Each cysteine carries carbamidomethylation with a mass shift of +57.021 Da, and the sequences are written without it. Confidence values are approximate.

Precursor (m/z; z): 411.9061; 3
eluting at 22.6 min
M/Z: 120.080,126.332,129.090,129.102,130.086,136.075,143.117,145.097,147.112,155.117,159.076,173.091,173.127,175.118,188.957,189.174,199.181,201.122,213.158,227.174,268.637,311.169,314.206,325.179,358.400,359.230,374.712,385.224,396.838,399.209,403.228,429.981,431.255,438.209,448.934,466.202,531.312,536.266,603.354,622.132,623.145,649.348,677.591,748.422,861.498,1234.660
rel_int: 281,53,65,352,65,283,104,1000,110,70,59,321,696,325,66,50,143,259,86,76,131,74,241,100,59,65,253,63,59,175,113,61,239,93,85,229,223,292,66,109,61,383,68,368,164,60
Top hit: TASLIVLHSHR (high)
Modified residues: none
Explained intensity: 67%
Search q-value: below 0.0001
Protein's organism: Caenorhabditis elegans
Observed mass: 1232.696 Da
Residues whose order the peaks leave open: T1-A2, S3-L4, S9-H10
Peak assignments: 145.097 -> a2; 173.127 -> internal SL-CO; 649.348 -> y5; 748.422 -> y6; 175.118 -> y1; 173.091 -> b2; 536.266 -> y4; 201.122 -> internal SL; 374.712 -> y6++; 314.206 -> internal SLI; 431.255 -> y7++; 531.312 -> y9++; 399.209 -> y3; 861.498 -> y7; 199.181 -> internal LI-CO; 268.637 -> y4++; 325.179 -> y5++; 213.158 -> internal IV; 227.174 -> internal LI; 159.076 -> internal AS

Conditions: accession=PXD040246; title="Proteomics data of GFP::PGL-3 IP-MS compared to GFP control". Source organism: Caenorhabditis elegans. Conditions of this sample: material: embryos; treatment: heat stress (26 °C); extract: GFP-Trap immunoprecipitation. The digestion used trypsin. Note that the data were acquired on Orbitrap Exploris 480 with HCD fragmentation.